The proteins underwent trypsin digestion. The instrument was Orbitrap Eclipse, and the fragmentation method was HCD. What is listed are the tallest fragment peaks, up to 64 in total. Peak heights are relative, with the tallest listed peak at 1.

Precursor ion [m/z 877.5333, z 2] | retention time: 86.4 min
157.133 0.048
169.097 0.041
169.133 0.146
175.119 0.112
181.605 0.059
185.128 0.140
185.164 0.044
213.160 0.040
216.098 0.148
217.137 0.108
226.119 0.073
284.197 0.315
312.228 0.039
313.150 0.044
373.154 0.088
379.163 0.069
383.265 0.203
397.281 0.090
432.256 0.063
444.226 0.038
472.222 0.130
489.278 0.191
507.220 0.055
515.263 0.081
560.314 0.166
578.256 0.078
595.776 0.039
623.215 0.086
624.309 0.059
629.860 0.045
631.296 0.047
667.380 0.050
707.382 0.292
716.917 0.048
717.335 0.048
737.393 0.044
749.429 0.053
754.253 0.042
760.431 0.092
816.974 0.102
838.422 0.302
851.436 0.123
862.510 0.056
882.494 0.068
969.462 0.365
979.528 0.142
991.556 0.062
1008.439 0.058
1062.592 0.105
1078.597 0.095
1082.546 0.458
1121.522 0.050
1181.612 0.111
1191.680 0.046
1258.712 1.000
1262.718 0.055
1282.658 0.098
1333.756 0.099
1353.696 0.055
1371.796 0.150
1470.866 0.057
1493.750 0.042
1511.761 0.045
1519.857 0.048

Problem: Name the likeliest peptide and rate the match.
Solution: ALVVLPVAELALQVYR
Certainty: 99%

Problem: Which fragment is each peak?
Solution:
157.133 a2
175.119 y1
185.128 b2
284.197 b3
312.228 internal LVV
383.265 b4
629.860 y11 2+
749.429 y6
862.510 y7
991.556 y8
1062.592 y9
1258.712 y11
1371.796 y12
1470.866 y13

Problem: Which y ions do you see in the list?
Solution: y1, y6, y7, y8, y9, y11, y12 and y13.

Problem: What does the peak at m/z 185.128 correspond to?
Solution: Peak m/z 185.128 -> b2: the first 2 residues (AL), charge 1+.

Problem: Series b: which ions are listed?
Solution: b2, b3 and b4.